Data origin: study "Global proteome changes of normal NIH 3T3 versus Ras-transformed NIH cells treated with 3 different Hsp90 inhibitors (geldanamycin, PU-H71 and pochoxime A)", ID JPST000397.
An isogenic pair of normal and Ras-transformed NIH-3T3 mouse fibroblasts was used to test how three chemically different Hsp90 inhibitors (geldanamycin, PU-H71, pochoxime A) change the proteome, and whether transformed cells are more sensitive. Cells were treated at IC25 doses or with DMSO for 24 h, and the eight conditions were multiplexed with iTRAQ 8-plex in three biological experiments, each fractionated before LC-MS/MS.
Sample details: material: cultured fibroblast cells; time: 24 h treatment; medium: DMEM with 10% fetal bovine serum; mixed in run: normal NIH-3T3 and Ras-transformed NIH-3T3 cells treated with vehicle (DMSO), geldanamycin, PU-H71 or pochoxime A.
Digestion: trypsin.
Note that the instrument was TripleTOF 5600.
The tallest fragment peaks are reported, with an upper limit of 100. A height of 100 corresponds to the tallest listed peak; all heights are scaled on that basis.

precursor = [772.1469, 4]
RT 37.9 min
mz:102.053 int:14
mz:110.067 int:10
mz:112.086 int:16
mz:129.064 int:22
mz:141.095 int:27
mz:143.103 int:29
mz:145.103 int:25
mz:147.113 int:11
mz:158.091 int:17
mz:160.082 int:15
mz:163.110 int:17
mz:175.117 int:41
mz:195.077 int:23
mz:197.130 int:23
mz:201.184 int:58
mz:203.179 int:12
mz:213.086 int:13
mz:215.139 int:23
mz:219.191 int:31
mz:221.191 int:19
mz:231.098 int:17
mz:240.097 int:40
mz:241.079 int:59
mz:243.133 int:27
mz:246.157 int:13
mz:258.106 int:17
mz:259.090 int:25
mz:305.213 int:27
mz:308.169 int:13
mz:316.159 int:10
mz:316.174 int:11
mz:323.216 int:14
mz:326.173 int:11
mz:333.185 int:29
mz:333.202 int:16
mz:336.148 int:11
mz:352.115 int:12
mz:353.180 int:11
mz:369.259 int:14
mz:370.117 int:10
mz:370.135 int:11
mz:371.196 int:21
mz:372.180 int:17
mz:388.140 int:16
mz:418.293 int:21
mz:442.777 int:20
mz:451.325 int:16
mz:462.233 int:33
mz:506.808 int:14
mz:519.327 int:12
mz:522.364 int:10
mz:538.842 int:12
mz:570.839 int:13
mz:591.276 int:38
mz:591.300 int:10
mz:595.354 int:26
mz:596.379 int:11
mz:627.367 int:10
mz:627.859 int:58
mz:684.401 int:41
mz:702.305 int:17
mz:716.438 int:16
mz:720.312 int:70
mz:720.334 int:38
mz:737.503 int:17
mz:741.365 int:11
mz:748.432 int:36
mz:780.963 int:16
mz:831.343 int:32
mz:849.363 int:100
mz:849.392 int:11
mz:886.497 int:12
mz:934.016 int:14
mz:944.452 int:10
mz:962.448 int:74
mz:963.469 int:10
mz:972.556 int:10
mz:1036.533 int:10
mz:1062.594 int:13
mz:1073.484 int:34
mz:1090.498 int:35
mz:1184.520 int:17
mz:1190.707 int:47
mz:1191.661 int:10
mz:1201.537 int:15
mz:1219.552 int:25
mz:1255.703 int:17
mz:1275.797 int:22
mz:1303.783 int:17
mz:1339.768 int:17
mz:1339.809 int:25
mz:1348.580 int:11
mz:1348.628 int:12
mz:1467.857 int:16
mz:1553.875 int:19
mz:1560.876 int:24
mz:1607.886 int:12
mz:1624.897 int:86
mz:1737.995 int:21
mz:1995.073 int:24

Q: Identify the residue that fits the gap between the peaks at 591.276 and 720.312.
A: The interval measures 129.036 and matches glutamate (E), residue mass 129.043.

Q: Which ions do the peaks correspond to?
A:
ion	m/z
imm. R-NH3	112.086
y1-NH3+	158.091
y1+	175.117
EL-CO internal	215.139
EL internal	243.133
y2+	246.157
whole tag	305.213
y3-NH3+	316.159
y3+	333.185
IQE-H2O internal	353.180
b1++	369.259
IQE internal	371.196
ELE internal	372.180
b2++	442.777
y4+	462.233
b3++	506.808
b4++	570.839
y5+	591.276
b5++	627.859
b6++	684.401
y6-H2O+	702.305
y6+	720.312
b1+	737.503
b7++	748.432
y7-H2O+	831.343
y7+	849.363
b10++	934.016
y8+	962.448
y9-NH3+	1073.484
y9+	1090.498
b5-CH4SO+	1190.707
y10-H2O+	1201.537
y10+	1219.552
y11+	1348.580
b8-NH3+	1607.886
b8+	1624.897
b9+	1737.995

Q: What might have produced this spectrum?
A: (itraq8)-K(itraq8)M(ox)QQNIQELEEQLEEEESAR (99%)

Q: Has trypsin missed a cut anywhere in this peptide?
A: 1 (after K1).

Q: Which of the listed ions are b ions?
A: b1, b2, b3, b4, b5, b6, b7, b8, b9 and b10.

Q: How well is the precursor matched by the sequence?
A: That is an error of +2.9 ppm, since the calculated m/z is 772.1446.